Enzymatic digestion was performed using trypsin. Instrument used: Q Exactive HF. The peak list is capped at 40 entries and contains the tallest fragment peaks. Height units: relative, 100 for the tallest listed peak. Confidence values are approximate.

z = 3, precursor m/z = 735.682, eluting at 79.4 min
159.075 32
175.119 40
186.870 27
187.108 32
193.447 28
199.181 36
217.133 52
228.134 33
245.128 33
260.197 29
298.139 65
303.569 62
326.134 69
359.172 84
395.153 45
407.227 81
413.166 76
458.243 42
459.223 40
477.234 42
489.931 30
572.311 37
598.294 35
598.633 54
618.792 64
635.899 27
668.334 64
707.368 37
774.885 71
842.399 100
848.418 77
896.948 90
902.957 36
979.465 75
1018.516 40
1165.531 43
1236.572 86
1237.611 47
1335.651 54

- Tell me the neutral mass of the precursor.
  2204.024 Da, from (m/z − 1.00728) × 3.

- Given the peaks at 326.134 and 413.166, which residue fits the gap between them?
  It works out to 87.032, which fits serine (S) (residue mass 87.032).

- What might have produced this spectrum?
  [-17.0265]-QDVSPFNVVAWHGNYTPYK
Chance of being right: 99%

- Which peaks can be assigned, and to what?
  187.108 int. VS | 217.133 int. PF-CO | 245.128 int. PF | 298.139 a3 | 326.134 b3 | 359.172 int. PFN | 395.153 b4-H2O | 407.227 y3 | 413.166 b4 | 618.792 y10(2+) | 668.334 y11(2+) | 774.885 y13(2+) | 842.399 y7 | 848.418 y14(2+) | 896.948 y15(2+) | 979.465 y8 | 1165.531 y9 | 1236.572 y10 | 1335.651 y11